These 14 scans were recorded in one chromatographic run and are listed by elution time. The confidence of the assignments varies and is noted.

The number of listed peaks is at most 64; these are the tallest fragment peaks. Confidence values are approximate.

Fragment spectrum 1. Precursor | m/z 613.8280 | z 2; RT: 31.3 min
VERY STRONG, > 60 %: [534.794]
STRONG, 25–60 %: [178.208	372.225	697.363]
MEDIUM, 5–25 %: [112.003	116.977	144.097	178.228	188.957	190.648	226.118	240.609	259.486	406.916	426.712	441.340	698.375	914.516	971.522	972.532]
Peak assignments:
ion	m/z
y3 +PQK	372.225
y8	914.516
y9 +G	971.522
y10(2+) +P	534.794
internal PQ	226.118
y9+i	972.532
Proposed sequence: SAPGGGSK[GG]VPQK (very likely)
Source protein: Nucleophosmin (NPM1, P06748)
Organism: Homo sapiens
Order not fixed by the main ion series: S1-A2, G5-V9, P10-K12

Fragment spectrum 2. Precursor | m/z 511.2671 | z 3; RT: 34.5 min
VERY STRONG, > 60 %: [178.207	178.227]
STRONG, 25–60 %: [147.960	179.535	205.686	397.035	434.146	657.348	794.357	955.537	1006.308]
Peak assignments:
ion	m/z
y7	955.537
y10(2+) +ETQ	657.348
Proposed sequence: FAETQPK[GG]KDTPR (long shot); FAETQPKK[GG]DTPR (long shot)

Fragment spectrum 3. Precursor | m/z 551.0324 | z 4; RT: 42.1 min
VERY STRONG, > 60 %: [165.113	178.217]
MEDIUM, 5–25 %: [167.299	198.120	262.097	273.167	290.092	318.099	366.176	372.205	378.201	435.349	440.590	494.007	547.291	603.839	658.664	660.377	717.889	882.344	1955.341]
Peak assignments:
ion	m/z
y5(2+)	372.205
y8(2+) +GRH	547.291
y9(2+) +I	603.839
y10(2+) +L	660.377
y10(3+)	440.590
y11(2+) +D	717.889
b3 +DLH	366.176
b8	882.344
Proposed sequence: DLHDANTDLIGRHPK[GG]QEK (very likely); DLHDANTDLIGRHPKQEK[GG] (long shot)
Source protein: Monocarboxylate transporter 1 (SLC16A1, P53985)
Organism: Homo sapiens
Order not fixed by the main ion series: D1-H3, D4-T7, G11-H13, P14-K18

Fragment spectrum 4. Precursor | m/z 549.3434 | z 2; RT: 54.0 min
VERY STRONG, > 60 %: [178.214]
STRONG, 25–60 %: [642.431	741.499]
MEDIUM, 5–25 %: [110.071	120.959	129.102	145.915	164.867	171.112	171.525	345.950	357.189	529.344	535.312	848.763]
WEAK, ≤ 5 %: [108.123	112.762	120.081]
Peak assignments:
ion	m/z
y5	529.344
y6 +L	642.431
y7 +V	741.499
b2 +NK[GG]	357.189
Proposed sequence: NK[GG]VLAGILR (very likely)
Source protein: Gem-associated protein 4 (GEMIN4, P57678)
Organism: Homo sapiens
Order not fixed by the main ion series: N1-K2, A5-R9

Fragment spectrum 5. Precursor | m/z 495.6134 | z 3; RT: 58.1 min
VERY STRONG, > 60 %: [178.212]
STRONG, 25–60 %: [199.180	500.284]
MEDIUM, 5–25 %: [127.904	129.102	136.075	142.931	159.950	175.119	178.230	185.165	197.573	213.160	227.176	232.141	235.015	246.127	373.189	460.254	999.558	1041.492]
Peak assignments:
ion	m/z
y1 +R	175.119
y4 +TPS	460.254
y8	999.558
y8(2+)	500.284
b2 +VI	213.160
b3 +C[Carbamidomethyl]	373.189
a2	185.165
Proposed sequence: VIC[Carbamidomethyl]IPK[GG]SITPSR (very likely)
Source protein: Aldo-keto reductase family 1 member A1 (AKR1A1, P14550)
Organism: Homo sapiens
Order not fixed by the main ion series: V1-I2, P5-I8, T9-S11

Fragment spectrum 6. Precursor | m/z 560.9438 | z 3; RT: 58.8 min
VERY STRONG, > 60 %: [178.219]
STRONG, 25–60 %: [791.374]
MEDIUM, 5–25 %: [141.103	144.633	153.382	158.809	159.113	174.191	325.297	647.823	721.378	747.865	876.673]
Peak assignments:
ion	m/z
y5	721.378
y9(2+)	647.823
y11(2+) +AE	747.865
y12(2+) +S	791.374
a2	159.113
Proposed sequence: VSAEEAMK[GG]HVYFR (very likely)
Source protein: Cyclin-dependent kinase 17 (CDK17, Q00537)
Organism: Homo sapiens
Order not fixed by the main ion series: A3-E4, E5-K8, H9-R13

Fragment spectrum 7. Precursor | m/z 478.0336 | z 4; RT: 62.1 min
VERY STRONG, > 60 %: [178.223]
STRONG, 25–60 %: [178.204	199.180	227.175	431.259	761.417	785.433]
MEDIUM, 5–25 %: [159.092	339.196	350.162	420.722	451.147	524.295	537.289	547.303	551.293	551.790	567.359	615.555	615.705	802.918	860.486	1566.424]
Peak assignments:
ion	m/z
y7	761.417
y8 +V	860.486
y13(2+)	785.433
b2 +II	227.175
a2	199.180
Proposed sequence: IIIPEIQK[GG]VSGNVEKK (very likely)
Source protein: Exportin-2 (CSE1L, P55060)
Organism: Homo sapiens
Order not fixed by the main ion series: P4-K8, S10-K16

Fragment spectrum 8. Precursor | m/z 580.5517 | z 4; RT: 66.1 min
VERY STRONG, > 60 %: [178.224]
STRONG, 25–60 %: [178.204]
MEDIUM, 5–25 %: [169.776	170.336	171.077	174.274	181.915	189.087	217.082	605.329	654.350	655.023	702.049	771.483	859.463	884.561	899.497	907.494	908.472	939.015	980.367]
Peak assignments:
ion	m/z
y5	771.483
y6 +L	884.561
y14(2+)	907.494
y14(3+)	605.329
y15(3+) +F	654.350
b2 +SE	217.082
a2	189.087
Proposed sequence: SEAAFPDHVDTQHLIK[GG]QLR (very likely)
Source protein: Tetratricopeptide repeat protein 8 (TTC8, Q8TAM2)
Organism: Homo sapiens
Order not fixed by the main ion series: S1-E2, P6-H13, I15-R19

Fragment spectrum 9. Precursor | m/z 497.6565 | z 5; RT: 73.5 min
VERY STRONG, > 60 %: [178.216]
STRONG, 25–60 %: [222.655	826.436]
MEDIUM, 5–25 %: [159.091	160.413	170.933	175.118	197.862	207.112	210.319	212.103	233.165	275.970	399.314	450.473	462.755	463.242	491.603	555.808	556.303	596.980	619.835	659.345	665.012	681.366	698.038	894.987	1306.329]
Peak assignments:
ion	m/z
y1 +R	175.118
y3(2+) +LR	222.655
y7(2+)	462.755
y9(2+) +SV	555.808
y10(2+) +Q	619.835
y14(2+)	826.436
y15(3+) +H	596.980
y17(3+) +GF	665.012
y18(3+) +V	698.038
b3-H2O	212.103
imm W	159.091
Proposed sequence: GTAYVGFHGGLWQSVHIDDLRR (very likely)
Source protein: E3 ubiquitin-protein ligase RNF213 (RNF213, Q63HN8)
Organism: Homo sapiens
Order not fixed by the main ion series: G1-Y4, G6-F7, G9-W12, S14-V15, H16-D19, L20-R21

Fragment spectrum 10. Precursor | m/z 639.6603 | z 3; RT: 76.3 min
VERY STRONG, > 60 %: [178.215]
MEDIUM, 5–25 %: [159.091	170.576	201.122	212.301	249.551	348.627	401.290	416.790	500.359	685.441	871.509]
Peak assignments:
ion	m/z
y3 +LLR	401.290
y4 +V	500.359
y6 +NA	685.441
y7 +W	871.509
a2	201.122
imm W	159.091
Proposed sequence: DLC[Carbamidomethyl]QADK[GG]TWNAVLLR (very likely)
Source protein: UDP-glucose 4-epimerase (GALE, Q14376)
Organism: Homo sapiens
Order not fixed by the main ion series: D1-T8, N10-A11, L13-R15

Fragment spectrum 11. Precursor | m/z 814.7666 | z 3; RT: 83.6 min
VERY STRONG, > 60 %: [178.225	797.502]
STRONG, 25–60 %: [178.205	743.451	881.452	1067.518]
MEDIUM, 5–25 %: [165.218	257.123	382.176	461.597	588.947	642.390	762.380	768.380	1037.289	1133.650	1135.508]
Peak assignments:
ion	m/z
y6	768.380
y7 +L	881.452
y9 +GE	1067.518
b5	642.390
b9	1133.650
Proposed sequence: KLTWLYQLSK[GG]GELVTNC[Carbamidomethyl]FK (very likely); K[GG]LTWLYQLSKGELVTNC[Carbamidomethyl]FK (long shot)
Source protein: Cullin-1 (CUL1, Q13616)
Organism: Homo sapiens
Order not fixed by the main ion series: K1-L5, Y6-S9, G11-E12, V14-K19

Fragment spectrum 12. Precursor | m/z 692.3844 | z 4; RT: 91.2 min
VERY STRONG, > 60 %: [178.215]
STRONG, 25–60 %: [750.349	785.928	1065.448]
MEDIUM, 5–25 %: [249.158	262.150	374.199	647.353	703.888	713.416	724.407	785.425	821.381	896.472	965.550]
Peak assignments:
ion	m/z
y6	724.407
y8 +QL	965.550
y11(2+) +DNV	647.353
y12(2+) +L	703.888
y13(2+) +Y	785.425
b7	713.416
b13-H2O(2+)	785.928
Proposed sequence: KGISDLVLK[GG]EYLDNVQLGHILER (very likely)
Source protein: ATP-binding cassette sub-family D member 3 (ABCD3, P28288)
Organism: Homo sapiens
Order not fixed by the main ion series: K1-V7, L8-E10, D13-V15, Q16-L17, G18-R23

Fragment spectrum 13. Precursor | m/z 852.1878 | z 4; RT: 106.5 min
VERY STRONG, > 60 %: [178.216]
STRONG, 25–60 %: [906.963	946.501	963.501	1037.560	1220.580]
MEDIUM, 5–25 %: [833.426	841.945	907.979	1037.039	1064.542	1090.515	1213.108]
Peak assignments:
ion	m/z
y7	833.426
y8 +L	946.501
y10 +NC[Carbamidomethyl]	1220.580
b14(2+)	906.963
b15(2+) +L	963.501
b16(2+) +F	1037.039
Proposed sequence: KKAFITEDK[GG]TELYMLFINC[Carbamidomethyl]LEDSILEK (long shot); KK[GG]AFITEDKTELYMLFINC[Carbamidomethyl]LEDSILEK (long shot); K[GG]KAFITEDKTELYMLFINC[Carbamidomethyl]LEDSILEK (long shot)

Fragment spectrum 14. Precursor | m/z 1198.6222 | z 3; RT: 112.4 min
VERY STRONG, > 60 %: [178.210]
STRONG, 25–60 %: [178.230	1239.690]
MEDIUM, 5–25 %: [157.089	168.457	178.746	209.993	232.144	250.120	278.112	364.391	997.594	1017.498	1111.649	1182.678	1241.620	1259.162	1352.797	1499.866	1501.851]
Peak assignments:
ion	m/z
y9	997.594
y10 +N	1111.649
y11 +A	1182.678
y12 +G	1239.690
y13 +I	1352.797
y14 +F	1499.866
b2 +NY	278.112
a2	250.120
Proposed sequence: NYIQSLTQMPK[GG]MNFANVFIGANPLAVDLLEK (toss-up)

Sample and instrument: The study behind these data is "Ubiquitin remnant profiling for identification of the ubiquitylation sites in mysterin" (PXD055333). Organism(s): Homo sapiens. Conditions of this sample: strain: HEK293T; material: cells; genotype: mysterin RING finger and RZ finger mutant (H4014N/H4509A) overexpression; extract: K-ε-GG ubiquitin remnant peptide enrichment. The protease used was trypsin. Note that the data were acquired on Orbitrap Fusion Lumos with HCD fragmentation.